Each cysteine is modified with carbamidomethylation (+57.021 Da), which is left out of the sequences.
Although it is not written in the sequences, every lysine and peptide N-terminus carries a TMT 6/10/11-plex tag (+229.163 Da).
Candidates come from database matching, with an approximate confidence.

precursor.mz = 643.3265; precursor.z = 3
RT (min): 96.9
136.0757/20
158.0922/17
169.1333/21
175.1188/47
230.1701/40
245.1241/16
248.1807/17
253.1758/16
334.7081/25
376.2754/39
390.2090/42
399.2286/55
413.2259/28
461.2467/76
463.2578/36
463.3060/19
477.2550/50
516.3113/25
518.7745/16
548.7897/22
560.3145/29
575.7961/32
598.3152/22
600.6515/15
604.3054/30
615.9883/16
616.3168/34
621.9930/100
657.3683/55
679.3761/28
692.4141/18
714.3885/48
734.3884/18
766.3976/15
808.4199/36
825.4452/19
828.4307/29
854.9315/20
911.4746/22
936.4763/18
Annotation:
m/z 136.0757: Imm-Y
m/z 158.0922: y1-NH3
m/z 175.1188: y1
m/z 230.1701: tag ion
m/z 245.1241: y2-NH3
m/z 390.2090: y4
m/z 413.2259: b4^2
m/z 461.2467: y5
m/z 477.2550: b5^2
m/z 516.3113: b2-NH3
m/z 560.3145: y6
m/z 621.9930: p-CH4SO^3
m/z 657.3683: y7
m/z 679.3761: b3-NH3
m/z 714.3885: y8
m/z 808.4199: b4-NH3
m/z 825.4452: b4
m/z 828.4307: y9
m/z 911.4746: y10-CH4SO
m/z 936.4763: b5-NH3
Best hit: RFYEQM[Oxidation]NGPVAGASR - 0.99
Modifications: oxidation on M6
Chemical formula: C80[13C]4H131N24[15N]O25S
Theoretical neutral mass: 1926.9573 Da
Error: +0.2 ppm
Share of listed intensity explained: 61%
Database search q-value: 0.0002
Protein: Elongation factor 1-delta (EEF1D, P29692)
Location: 24-38
Measured neutral mass: 1926.958 Da
Stretches of unproven order: R1-E4, G12-S14

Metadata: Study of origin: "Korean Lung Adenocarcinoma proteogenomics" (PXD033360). Organism: Homo sapiens. Sample details: material: lung tissue; clinical group: never-smoker lung adenocarcinoma without EGFR or ALK alteration; extract: tryptic peptides, high-pH reversed-phase fraction, global proteome; fraction: 16. The enzyme used for digestion was trypsin. Precursors were fragmented using HCD; instrument: Q Exactive.